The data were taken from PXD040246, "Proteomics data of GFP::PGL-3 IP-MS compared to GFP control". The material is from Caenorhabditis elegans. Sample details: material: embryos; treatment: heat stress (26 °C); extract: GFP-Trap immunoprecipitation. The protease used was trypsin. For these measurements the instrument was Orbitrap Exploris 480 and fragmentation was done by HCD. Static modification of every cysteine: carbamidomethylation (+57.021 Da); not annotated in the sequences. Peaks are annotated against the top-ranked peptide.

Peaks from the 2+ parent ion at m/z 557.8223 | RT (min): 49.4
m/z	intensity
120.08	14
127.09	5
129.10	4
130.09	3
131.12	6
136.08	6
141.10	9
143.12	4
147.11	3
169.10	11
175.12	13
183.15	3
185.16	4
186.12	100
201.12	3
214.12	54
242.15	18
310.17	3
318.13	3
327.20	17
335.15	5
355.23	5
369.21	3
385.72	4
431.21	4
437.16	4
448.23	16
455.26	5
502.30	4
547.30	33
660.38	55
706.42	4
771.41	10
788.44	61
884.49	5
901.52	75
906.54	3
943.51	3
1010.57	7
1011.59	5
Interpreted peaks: 175.12 y1, 186.12 a2, 214.12 b2, 242.15 int(LQ), 310.17 b3-NH3, 327.20 b3, 335.15 y2, 431.21 y3-NH3, 448.23 y3, 455.26 b4, 547.30 y4, 660.38 y5, 771.41 y6-NH3, 788.44 y6, 884.49 y7-NH3, 901.52 y7
Sequence: NVLQLVICR (confidence 99%)
Elemental formula: C48H87N15O13S; Precursor error: -2.5 ppm; From protein: Condensin complex subunit 1 (dpy-28, Q9U2M1); Observed mass: 1113.630 Da